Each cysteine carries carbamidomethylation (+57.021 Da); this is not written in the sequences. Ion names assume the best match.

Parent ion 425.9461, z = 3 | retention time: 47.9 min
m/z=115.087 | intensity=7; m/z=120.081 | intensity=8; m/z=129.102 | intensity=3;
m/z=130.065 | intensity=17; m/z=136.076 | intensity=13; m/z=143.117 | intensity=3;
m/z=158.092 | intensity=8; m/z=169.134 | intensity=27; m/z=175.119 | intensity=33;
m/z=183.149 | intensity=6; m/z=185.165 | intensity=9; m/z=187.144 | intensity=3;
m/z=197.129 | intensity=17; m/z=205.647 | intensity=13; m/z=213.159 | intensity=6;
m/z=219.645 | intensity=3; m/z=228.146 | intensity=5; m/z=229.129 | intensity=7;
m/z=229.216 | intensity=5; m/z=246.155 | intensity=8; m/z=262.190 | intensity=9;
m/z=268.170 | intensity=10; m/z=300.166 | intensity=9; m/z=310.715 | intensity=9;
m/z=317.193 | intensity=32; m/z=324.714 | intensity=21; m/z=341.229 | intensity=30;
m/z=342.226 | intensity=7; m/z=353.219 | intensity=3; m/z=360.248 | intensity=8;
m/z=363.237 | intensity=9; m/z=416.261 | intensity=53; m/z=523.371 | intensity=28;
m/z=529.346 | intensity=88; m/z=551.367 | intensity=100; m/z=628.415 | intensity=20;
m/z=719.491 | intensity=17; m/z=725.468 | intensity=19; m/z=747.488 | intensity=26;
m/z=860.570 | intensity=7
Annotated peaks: y1-17 (158.09) | int(PV-28) (169.13) | y1 (175.12) | int(VL-28) (185.17) | int(PV) (197.13) | int(VL) (213.16) | b4^2 (219.65) | b2 (228.15) | y2-17 (229.13) | y2 (246.16) | y3-17 (300.17) | y3 (317.19) | b6^2 (324.71) | b3 (341.23) | y7^2 (363.24) | y4 (416.26) | a5 (523.37) | y5 (529.35) | b5 (551.37) | y6 (628.42) | a7 (719.49) | y7 (725.47) | b7 (747.49) | b8 (860.57)
Shortlist: {"ARLPLPVLVAAR": "99%"}
Mods: none | Monoisotopic mass: 1274.8187 Da | Backbone bonds with an ion: 10 of 11 | Source protein: High-affinity branched-chain amino acid transport protein (ABC superfamily, atp_bind) (Partial match) (FRAAL3828, Q0RJ42) | Taxon: Frankia alni | Stretches of unproven order: A1-R2

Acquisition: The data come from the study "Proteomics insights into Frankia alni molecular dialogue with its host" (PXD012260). The sample comes from Frankia alni ACN14a. Sample details: strain: ACN14a. Proteins were digested with trypsin. The instrument in this experiment was Q Exactive.